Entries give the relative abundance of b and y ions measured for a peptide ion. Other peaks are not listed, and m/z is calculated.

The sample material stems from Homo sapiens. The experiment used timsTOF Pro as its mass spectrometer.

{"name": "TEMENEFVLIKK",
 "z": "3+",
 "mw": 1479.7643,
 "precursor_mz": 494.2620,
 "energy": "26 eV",
 "mz": [275.208, 388.292, 491.181, 495.803, 501.376, 560.324, 600.444, 605.224, 625.844, 734.266, 747.513, 990.598, 1119.641],
 "intensity": [52, 34, 24, 41, 100, 48, 60, 36, 23, 50, 11, 19, 26],
 "ann": ["y2", "y3", "b4", "y8 2+", "y4", "y9 2+", "y5", "b5", "y10 2+", "b6", "y6", "y8", "y9"]}

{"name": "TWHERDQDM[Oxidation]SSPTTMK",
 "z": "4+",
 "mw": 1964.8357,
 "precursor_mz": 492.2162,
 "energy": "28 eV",
 "mz": [278.153, 379.201, 480.249, 507.218, 534.728, 577.301, 608.246, 664.333, 695.278, 825.364],
 "intensity": [57, 69, 59, 8, 63, 99, 66, 44, 100, 7],
 "ann": ["y2", "y3", "y4", "y9 2+", "b8 2+", "y5", "b9 2+", "y6", "b11 2+", "b6"]}

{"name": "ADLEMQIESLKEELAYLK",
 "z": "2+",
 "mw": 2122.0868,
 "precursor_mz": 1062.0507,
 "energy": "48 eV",
 "mz": [300.155, 423.260, 429.198, 688.297, 930.424, 993.562, 1193.678],
 "intensity": [100, 94, 54, 75, 68, 32, 41],
 "ann": ["b3", "y3", "b4", "b6", "b8", "y8", "y10"]}

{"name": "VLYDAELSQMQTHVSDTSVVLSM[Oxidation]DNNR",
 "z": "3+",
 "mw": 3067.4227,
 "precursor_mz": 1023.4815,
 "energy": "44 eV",
 "mz": [376.223, 491.250, 562.287, 665.267, 691.330, 752.299, 865.383, 959.946, 964.452, 1025.470, 1133.015, 1347.111],
 "intensity": [61, 81, 74, 100, 82, 44, 84, 65, 55, 57, 26, 97],
 "ann": ["b3", "b4", "b5", "y5", "b6", "y6", "y7", "b17 2+", "y8", "y18 2+", "y20 2+", "y24 2+"]}

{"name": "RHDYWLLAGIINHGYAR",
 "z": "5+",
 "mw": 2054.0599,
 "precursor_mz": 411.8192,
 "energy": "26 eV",
 "mz": [359.175, 409.194, 436.214, 466.241, 472.259, 500.770, 572.258, 603.300, 717.343, 758.337, 830.427, 871.421],
 "intensity": [84, 100, 91, 36, 28, 58, 68, 82, 81, 36, 48, 18],
 "ann": ["y6 2+", "b3", "b6 2+", "y4", "y8 2+", "y9 2+", "b4", "y5", "y6", "b5", "y7", "b6"]}

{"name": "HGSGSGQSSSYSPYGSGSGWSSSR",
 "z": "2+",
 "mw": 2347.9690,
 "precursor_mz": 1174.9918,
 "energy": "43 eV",
 "mz": [611.253, 622.294, 698.285, 785.317, 823.369, 910.401, 1122.445],
 "intensity": [100, 44, 87, 44, 85, 35, 63],
 "ann": ["b7", "y5", "b8", "b9", "y8", "y9", "b12"]}